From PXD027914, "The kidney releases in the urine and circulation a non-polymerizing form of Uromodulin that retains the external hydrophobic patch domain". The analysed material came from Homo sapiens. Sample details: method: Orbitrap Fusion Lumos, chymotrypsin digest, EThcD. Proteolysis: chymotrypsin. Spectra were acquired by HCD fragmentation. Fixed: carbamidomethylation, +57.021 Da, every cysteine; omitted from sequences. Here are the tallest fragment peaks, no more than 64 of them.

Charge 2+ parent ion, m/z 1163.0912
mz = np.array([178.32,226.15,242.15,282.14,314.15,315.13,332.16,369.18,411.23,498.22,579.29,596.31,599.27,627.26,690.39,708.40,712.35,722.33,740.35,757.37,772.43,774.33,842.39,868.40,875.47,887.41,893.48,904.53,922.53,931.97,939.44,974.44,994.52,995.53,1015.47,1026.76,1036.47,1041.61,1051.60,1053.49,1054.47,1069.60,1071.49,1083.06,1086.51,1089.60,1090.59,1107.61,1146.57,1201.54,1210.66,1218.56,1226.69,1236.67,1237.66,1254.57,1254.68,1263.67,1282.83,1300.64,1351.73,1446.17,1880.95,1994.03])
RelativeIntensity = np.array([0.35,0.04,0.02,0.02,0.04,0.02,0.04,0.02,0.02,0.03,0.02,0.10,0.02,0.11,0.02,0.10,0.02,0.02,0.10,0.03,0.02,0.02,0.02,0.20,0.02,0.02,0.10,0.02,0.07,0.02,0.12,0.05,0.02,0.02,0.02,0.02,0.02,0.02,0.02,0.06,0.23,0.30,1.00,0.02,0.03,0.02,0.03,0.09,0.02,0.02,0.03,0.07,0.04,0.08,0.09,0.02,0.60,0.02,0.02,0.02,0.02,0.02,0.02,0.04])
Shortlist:
#1 GQPKANPTVTLFPPSSEELQAN	90%
Modifications: none
Chemical formula: C102H161N27O35
Share of listed intensity explained: 65%
Bond coverage: 9 of 21
Neutral mass: 2324.168 Da
Termini: one end was not made by the enzyme
Ions assigned: 332.16 (y3), 974.44 (y9), 1071.49 (y10), 1218.56 (y11), 411.23 (b4), 596.31 (b6), 893.48 (b9), 994.52 (b10), 1107.61 (b11), 1254.68 (b12), 1351.73 (b13), 1880.95 (b18), 1994.03 (b19), 314.15 (y3-H2O), 315.13 (y3-NH3), 1053.49 (y10-H2O), 1054.47 (y10-NH3), 1201.54 (y11-NH3), 579.29 (b6-NH3), 875.47 (b9-H2O), 1089.60 (b11-H2O), 1090.59 (b11-NH3), 1236.67 (b12-H2O), 1237.66 (b12-NH3), 931.97 (b18-H2O++), 1226.69 (a12), 226.15 (internal-PK), 242.15 (internal-LQ), 282.14 (internal-PPS), 369.18 (internal-PPSS), 498.22 (internal-PPSSE), 627.26 (internal-PPSSEE), 995.53 (b10 isotope)